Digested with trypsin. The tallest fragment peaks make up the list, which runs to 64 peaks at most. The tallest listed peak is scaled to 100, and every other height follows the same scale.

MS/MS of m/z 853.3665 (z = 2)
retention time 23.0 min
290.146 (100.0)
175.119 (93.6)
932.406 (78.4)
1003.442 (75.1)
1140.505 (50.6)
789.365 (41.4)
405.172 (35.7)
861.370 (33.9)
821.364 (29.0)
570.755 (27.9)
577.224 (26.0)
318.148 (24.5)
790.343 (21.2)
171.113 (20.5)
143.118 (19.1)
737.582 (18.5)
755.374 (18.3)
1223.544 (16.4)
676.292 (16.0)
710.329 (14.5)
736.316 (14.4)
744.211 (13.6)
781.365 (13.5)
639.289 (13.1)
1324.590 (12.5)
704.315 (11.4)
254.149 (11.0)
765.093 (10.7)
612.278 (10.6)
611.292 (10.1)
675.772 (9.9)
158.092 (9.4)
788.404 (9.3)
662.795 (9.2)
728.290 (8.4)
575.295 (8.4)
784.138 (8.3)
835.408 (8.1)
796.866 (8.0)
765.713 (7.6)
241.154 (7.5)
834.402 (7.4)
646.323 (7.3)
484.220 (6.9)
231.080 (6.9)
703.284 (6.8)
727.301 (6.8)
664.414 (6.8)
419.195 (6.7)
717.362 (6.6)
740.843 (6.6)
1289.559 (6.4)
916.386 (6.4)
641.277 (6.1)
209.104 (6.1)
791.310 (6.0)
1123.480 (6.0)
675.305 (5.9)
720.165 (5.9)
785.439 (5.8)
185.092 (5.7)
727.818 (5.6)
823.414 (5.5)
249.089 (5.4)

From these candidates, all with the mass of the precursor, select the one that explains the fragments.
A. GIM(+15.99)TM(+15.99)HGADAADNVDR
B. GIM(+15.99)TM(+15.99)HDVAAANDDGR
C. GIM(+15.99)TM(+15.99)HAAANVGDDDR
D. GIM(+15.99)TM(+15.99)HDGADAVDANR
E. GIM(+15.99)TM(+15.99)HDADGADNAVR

C
Matching b and y ions: 9 for A, 8 for B, 14 for C, 8 for D and 8 for E.

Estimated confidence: 99%
Labelled peaks:
a2 143.118
y1-NH3 158.092
b2 171.113
y1 175.119
int HA 209.104
int M(+15.99)T-H2O 231.080
int M(+15.99)T 249.089
b3-CH4SO 254.149
y2 290.146
b3 318.148
y3 405.172
b4 419.195
y11++ 570.755
y5 577.224
b6-CH4SO 639.289
y6 676.292
b6 703.284
b7-CH4SO 710.329
b8-CH4SO 781.365
prec-CH4SO++ 821.364
y8 861.370
y9 932.406
y10 1003.442
y11-NH3 1123.480
y11 1140.505
y12-CH4SO 1223.544
y13-CH4SO 1324.590